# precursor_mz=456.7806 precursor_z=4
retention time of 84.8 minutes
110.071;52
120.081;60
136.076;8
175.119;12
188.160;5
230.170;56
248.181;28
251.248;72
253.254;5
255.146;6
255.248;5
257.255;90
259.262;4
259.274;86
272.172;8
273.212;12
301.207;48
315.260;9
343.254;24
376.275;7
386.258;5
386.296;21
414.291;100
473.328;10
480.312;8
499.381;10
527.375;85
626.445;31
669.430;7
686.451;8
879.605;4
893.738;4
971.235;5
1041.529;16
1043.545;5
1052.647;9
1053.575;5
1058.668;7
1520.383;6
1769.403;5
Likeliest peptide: (tmt)-AILVFNNHGK(tmt)PR, probability 99%
Modified residues: a TMT 6/10/11-plex tag on the N-terminus and a TMT 6/10/11-plex tag on K10
Theoretical neutral mass: 1823.0936 Da
Precursor error: -0.1 ppm
Intensity explained: 54%
Source protein: AP-3 complex subunit sigma (MGAL_10B022932, A0A8B6DZQ6)
Position in protein: 4-15
Ions assigned: {"414.291": "b2", "527.375": "b3", "120.081": "Imm-F", "230.170": "whole tag", "110.071": "Imm-H", "301.207": "b1", "626.445": "b4", "386.296": "a2", "175.119": "y1", "273.212": "a1", "499.381": "a3", "686.451": "y4", "272.172": "y2", "669.430": "y4-NH3", "255.146": "y2-NH3"}

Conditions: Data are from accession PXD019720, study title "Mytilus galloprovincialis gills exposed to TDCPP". The sample was prepared from Mytilus galloprovincialis. Sample conditions: run type: fraction series; material: gills; mixed conditions: control, solvent control (acetone) and TDCPP 10 µg/L at 7 and 28 days; extract: high pH reversed-phase peptide fraction; fraction: fraction 8. Proteolysis was carried out with trypsin. Instrument: LTQ Orbitrap Elite.